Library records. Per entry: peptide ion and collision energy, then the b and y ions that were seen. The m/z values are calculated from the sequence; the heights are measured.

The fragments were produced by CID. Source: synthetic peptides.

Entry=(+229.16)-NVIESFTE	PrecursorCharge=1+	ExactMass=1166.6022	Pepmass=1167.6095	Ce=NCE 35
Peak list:
344.213/11 b1
443.282/41 b2
556.366/49 b3
685.408/100 b4
772.440/74 b5
824.404/1 y7
919.509/74 b6
1020.556/81 b7
$$$$

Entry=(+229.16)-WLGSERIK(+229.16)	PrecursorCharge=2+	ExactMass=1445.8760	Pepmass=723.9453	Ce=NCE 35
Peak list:
376.276/55 y1
387.755/12 y4(2+)
416.250/52 b1
431.271/2 y5(2+)
459.782/7 y6(2+)
479.769/10 b6(2+)
489.360/31 y2
516.324/8 y7(2+)
529.334/32 b2
536.311/8 b7(2+)
586.355/14 b3
645.461/100 y3
673.387/22 b4
774.503/12 y4
802.430/35 b5
861.536/12 y5
918.557/58 y6
958.531/30 b6
1031.641/64 y7
1071.615/19 b7
$$$$

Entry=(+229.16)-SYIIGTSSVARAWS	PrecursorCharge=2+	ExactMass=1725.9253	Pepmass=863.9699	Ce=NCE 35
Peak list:
317.202/17 b1
480.266/58 b2
482.746/2 y9(2+)
519.267/5 y4
567.799/3 y11(2+)
590.305/8 y5
593.350/83 b3
624.341/2 y12(2+)
682.890/66 b11(2+)
689.373/13 y6
705.872/17 y13(2+)
706.434/67 b4
718.409/29 b12(2+)
763.455/28 b5
776.405/12 y7
811.449/81 b13(2+)
864.503/1 b6
951.535/7 b7
964.485/18 y9
1021.506/100 y10
1038.567/7 b8
1134.590/80 y11
1137.635/7 b9
1208.672/9 b10
1247.674/26 y12
1364.774/2 b11
1410.738/21 y13
1435.811/3 b12
$$$$

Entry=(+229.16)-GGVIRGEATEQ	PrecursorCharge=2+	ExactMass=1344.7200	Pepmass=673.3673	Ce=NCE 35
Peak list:
287.192/3 b1
344.213/3 b2
356.737/5 b5(2+)
377.167/6 y3
385.248/1 b6(2+)
443.282/12 b3
448.204/1 y4
449.769/16 b7(2+)
485.288/5 b8(2+)
501.764/1 y9(2+)
530.275/6 y10(2+)
535.811/15 b9(2+)
556.366/13 b4
577.246/12 y5
600.333/100 b10(2+)
634.268/8 y6
712.467/6 b5
790.369/4 y7
898.531/3 b7
903.453/5 y8
969.568/2 b8
1002.521/2 y9
1059.543/3 y10
1070.616/2 b9
1199.658/6 b10
$$$$

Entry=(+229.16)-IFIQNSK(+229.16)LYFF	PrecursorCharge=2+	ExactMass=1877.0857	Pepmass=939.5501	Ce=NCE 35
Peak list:
313.155/3 y2
343.254/16 b1
473.784/1 y5(2+)
490.323/13 b2
574.321/3 y7(2+)
589.302/1 y4
603.407/11 b3
638.350/3 y8(2+)
645.403/33 b7(2+)
701.945/41 b8(2+)
731.465/11 b4
768.427/3 y10(2+)
783.476/100 b9(2+)
845.508/9 b5
857.011/84 b10(2+)
946.560/3 y5
1033.592/4 y6
1147.635/11 y7
1275.693/12 y8
1289.798/1 b7
1388.778/8 y9
1402.882/1 b8
1535.846/16 y10
$$$$

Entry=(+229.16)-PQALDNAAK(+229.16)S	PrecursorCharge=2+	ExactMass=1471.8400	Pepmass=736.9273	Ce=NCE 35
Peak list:
455.282/19 b2
463.308/14 y2
509.790/1 y8(2+)
526.319/25 b3
534.345/13 y3
605.382/13 y4
639.403/21 b4
684.406/100 b9(2+)
719.425/90 y5
754.430/77 b5
834.452/23 y6
868.473/11 b6
939.510/13 b7
947.536/19 y7
1010.547/14 b8
1018.573/20 y8
1146.632/2 y9
$$$$

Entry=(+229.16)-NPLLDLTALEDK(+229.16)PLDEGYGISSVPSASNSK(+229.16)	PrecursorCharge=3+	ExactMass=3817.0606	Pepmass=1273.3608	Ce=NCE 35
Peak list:
376.276/2 y1
441.266/3 b2
463.308/3 y2
553.306/1 y9(2+)
554.350/6 b3
577.351/3 y3
653.364/1 y11(2+)
664.383/6 y4
667.434/9 b4
735.420/4 y5
782.461/35 b5
822.452/2 y6
891.524/13 b12(2+)
895.545/8 b6
913.952/2 y16(2+)
919.505/100 y7
940.051/3 b13(2+)
970.494/3 y17(2+)
996.593/15 b7
1018.573/9 y8
1019.021/7 y18(2+)
1054.106/69 b15(2+)
1067.630/5 b8
1105.605/8 y9
1118.627/23 b16(2+)
1147.138/9 b17(2+)
1180.714/13 b9
1192.637/27 y10
1197.650/94 y19(2+)
1228.670/28 b18(2+)
1255.163/9 y20(2+)
1257.181/5 b19(2+)
1305.721/5 y11
1309.756/8 b10
1313.723/23 b20(2+)
1319.684/7 y21(2+)
1357.239/15 b21(2+)
1362.743/12 y12
1376.226/12 y22(2+)
1400.755/9 b22(2+)
1411.745/7 y23(2+)
1424.783/50 b11
1450.289/46 b23(2+)
1462.269/10 y24(2+)
1498.815/2 b24(2+)
1518.811/30 y25(2+)
1525.806/4 y13
1542.331/1 b25(2+)
1576.324/12 y26(2+)
1577.850/6 b26(2+)
1582.827/17 y14
1621.366/4 b27(2+)
1632.866/9 y27(2+)
1678.387/5 b28(2+)
1689.408/3 y28(2+)
1711.870/25 y15
1721.903/4 b29(2+)
1737.935/23 y29(2+)
1782.041/14 b12
1826.897/4 y16
1939.981/3 y17
$$$$

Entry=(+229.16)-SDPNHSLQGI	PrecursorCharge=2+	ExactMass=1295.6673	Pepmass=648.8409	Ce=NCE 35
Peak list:
317.202/7 b1
390.696/11 b5(2+)
430.266/4 y4
432.229/98 b2
433.230/16 y8(2+)
434.212/28 b6(2+)
490.743/19 y9(2+)
517.298/4 y5
529.282/2 b3
554.783/100 b8(2+)
583.294/37 b9(2+)
654.357/4 y6
780.384/25 b5
865.453/40 y8
867.416/14 b6
980.480/19 y9
$$$$

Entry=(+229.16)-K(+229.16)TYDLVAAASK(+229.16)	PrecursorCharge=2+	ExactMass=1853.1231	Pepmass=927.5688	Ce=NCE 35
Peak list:
376.276/12 y1
444.789/2 y7(2+)
463.308/24 y2
534.345/20 y3
540.329/4 b5(2+)
587.428/23 b1
589.863/4 b6(2+)
605.382/20 y4
625.381/8 b7(2+)
660.900/8 b8(2+)
676.419/32 y5
688.476/8 b2
696.419/5 b9(2+)
739.935/2 b10(2+)
775.488/12 y6
851.539/9 b3
888.572/90 y7
966.566/100 b4
1003.599/9 y8
1079.650/17 b5
1166.662/11 y9
1178.719/27 b6
1249.756/21 b7
1267.710/23 y10
1320.793/22 b8
1391.830/19 b9
1478.862/7 b10
$$$$

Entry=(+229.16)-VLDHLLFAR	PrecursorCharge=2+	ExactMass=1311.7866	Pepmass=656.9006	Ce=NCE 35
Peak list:
246.156/1 y2
329.239/27 b1
347.708/9 b4(2+)
393.224/3 y3
404.250/13 b5(2+)
442.323/8 b2
460.792/14 b6(2+)
506.309/4 y4
534.326/9 b7(2+)
557.350/100 b3
569.845/7 b8(2+)
619.393/4 y5
694.409/8 b4
756.452/97 y6
807.493/7 b5
871.478/11 y7
920.577/8 b6
984.562/21 y8
1067.645/3 b7
1138.682/9 b8
$$$$

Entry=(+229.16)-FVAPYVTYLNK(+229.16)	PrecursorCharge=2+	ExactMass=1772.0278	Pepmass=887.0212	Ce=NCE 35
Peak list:
376.276/12 y1
377.239/39 b1
476.307/49 b2
490.319/13 y2
547.344/67 b3
603.403/13 y3
644.397/1 b4
766.466/13 y4
807.460/13 b5
867.514/23 y5
906.529/10 b6
966.582/9 y6
1007.576/7 b7
1129.646/4 y7
1170.640/4 b8
1226.698/100 y8
1283.724/9 b9
1297.735/42 y9
1396.804/20 y10
1397.767/14 b10
$$$$

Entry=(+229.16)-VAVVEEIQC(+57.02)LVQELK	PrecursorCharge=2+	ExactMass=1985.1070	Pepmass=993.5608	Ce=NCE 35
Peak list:
329.239/18 b1
389.239/2 y3
400.276/100 b2
499.344/55 b3
517.298/18 y4
598.413/45 b4
616.366/29 y5
630.337/20 y10(2+)
727.455/29 b5
729.451/12 y6
744.392/6 y12(2+)
829.445/8 y14(2+)
856.498/65 b6
889.481/16 y7
969.582/51 b7
1017.540/4 y8
1097.640/27 b8
1130.624/14 y9
1257.671/18 b9
1259.666/24 y10
1370.755/22 b10
1388.709/16 y11
1469.823/27 b11
1487.777/16 y12
1586.846/10 y13
1657.883/6 y14
1726.925/6 b13
$$$$

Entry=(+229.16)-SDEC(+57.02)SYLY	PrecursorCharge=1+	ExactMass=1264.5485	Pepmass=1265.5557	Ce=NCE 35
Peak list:
432.229/39 b2
561.272/23 b3
705.291/1 y5
721.302/22 b4
808.334/44 b5
971.398/100 b6
1084.482/75 b7
$$$$

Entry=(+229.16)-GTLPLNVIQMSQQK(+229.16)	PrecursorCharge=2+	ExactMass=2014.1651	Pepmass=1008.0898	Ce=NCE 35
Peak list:
287.192/3 b1
376.276/20 y1
388.239/28 b2
501.323/55 b3
504.334/13 y2
598.376/5 b4
632.393/9 y3
652.863/2 y9(2+)
711.460/17 b5
719.425/38 y4
757.932/3 y11(2+)
814.474/3 y12(2+)
825.503/46 b6
850.465/38 y5
924.572/48 b7
978.524/47 y6
1037.656/30 b8
1091.608/59 y7
1165.714/26 b9
1190.677/20 y8
1296.755/48 b10
1304.719/27 y9
1383.787/7 b11
1417.803/6 y10
1511.845/7 b12
1514.856/100 y11
1627.940/7 y12
1639.904/8 b13
1728.988/2 y13
$$$$